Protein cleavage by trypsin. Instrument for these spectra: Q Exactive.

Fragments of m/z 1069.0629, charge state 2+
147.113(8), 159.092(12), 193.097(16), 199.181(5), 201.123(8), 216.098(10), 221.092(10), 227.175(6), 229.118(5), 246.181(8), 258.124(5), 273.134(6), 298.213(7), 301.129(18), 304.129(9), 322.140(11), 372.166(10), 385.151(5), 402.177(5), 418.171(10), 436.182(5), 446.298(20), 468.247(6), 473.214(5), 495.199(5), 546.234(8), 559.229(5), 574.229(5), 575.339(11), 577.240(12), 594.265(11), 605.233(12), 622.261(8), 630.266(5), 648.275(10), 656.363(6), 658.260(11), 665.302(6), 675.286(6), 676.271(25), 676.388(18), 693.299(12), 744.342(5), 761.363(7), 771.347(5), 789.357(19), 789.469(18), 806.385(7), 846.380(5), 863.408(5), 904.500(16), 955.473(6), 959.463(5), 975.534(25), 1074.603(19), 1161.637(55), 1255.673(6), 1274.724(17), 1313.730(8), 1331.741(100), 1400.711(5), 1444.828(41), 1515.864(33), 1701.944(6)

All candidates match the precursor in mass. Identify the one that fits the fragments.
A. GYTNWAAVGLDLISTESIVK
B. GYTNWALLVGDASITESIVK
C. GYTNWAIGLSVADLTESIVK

C fits best. Matches among the b and y ions: 15 for A, 16 for B and 22 for C.

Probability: 99%
Ion assignments: y1 = 147.113, y2 = 246.181, y4 = 446.298, y5 = 575.339, y6 = 676.388, y7 = 789.469, y8 = 904.500, y9 = 975.534, y10 = 1074.603, y11 = 1161.637, y12 = 1274.724, y13 = 1331.741, y14 = 1444.828, y15 = 1515.864, y16 = 1701.944, b2 = 221.092, b3 = 322.140, b4 = 436.182, b5 = 622.261, b6 = 693.299, b7 = 806.385, b8 = 863.408, y13-H2O = 1313.730, b3-H2O = 304.129, b4-H2O = 418.171, b5-NH3 = 605.233, b6-H2O = 675.286, b6-NH3 = 676.271, b7-NH3 = 789.357, b8-NH3 = 846.380, b9-NH3 = 959.463, a2 = 193.097, a5 = 594.265, a6 = 665.302, internal-LS = 201.123, internal-TN = 216.098, internal-DL = 229.118, internal-WA = 258.124, internal-NW-CO = 273.134, internal-NW = 301.129, internal-NWA = 372.166, internal-TNW = 402.177, internal-TNWA = 473.214, imm. W = 159.092